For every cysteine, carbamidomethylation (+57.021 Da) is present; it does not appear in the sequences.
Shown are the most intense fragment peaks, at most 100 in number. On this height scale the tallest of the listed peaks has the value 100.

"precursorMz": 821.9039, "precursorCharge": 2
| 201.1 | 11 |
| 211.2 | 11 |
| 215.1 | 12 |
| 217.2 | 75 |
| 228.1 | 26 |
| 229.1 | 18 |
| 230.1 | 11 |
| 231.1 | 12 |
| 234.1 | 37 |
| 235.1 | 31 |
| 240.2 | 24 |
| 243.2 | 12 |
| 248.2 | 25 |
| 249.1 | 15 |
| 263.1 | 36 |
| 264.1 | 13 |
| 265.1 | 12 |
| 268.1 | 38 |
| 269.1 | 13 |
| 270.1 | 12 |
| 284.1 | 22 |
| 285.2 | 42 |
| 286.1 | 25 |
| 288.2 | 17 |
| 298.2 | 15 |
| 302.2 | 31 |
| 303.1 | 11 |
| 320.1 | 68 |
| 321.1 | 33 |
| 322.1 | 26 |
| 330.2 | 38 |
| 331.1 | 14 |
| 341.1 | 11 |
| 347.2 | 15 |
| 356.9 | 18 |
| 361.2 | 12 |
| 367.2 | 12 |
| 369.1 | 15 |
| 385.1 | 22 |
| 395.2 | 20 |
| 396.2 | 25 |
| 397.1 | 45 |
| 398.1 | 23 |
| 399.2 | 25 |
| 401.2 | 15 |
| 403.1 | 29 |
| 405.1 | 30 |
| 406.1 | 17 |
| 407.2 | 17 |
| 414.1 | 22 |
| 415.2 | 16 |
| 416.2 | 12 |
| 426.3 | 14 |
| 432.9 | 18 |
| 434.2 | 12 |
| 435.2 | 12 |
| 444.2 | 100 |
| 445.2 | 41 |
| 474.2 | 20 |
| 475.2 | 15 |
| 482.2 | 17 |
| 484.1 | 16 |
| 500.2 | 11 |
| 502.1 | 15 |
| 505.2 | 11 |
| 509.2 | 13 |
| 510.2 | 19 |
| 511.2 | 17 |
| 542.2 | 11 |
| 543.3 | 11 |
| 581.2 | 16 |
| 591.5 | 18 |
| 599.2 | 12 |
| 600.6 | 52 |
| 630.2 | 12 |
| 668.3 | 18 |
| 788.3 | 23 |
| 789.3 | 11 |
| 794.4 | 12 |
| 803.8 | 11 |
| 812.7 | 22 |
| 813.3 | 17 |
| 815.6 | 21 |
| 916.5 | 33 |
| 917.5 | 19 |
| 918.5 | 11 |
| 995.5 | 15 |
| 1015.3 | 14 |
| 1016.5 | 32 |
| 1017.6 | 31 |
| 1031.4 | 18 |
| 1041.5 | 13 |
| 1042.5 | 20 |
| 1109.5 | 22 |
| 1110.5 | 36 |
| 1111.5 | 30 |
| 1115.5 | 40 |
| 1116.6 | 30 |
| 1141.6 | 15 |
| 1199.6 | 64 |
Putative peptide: SELNPADTFSSFISK 99%
Chemical formula: C73H111N17O26
Calculated mass: 1641.7886 Da
Error: +2.8 ppm
Intensity explained: 26%
Cleavages seen: 10 of 14
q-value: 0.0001
Protein: Polyketide synthase PksJ (pksJ, P40806)
Protein's organism: Bacillus subtilis
Observed mass: 1641.793 Da
Stretches of unproven order: S1-E2, P5-A6, S11-F12, S14-K15
Assigned peaks: 217.2 = b2 | 234.1 = y2 | 302.2 = a3 | 330.2 = b3 | 347.2 = y3 | 426.3 = b4-H2O | 444.2 = b4 | 445.2 = b4 13C | 581.2 = y5 | 600.6 = y11++ | 668.3 = y6 | 815.6 = y7 | 916.5 = y8 | 917.5 = y8 13C | 1031.4 = y9 | 1199.6 = y11

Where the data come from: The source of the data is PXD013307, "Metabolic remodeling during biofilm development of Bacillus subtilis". The sample is from Bacillus subtilis subsp. subtilis NCIB 3610 = ATCC 6051 = DSM 10. Recorded for this sample: strain: NCIB 3610; material: pellicle biofilm cells; time: 32 h. Enzymatic digestion was performed using trypsin. Fragmentation technique: HCD. MS2 resolution: low (0.5 m/z tolerance).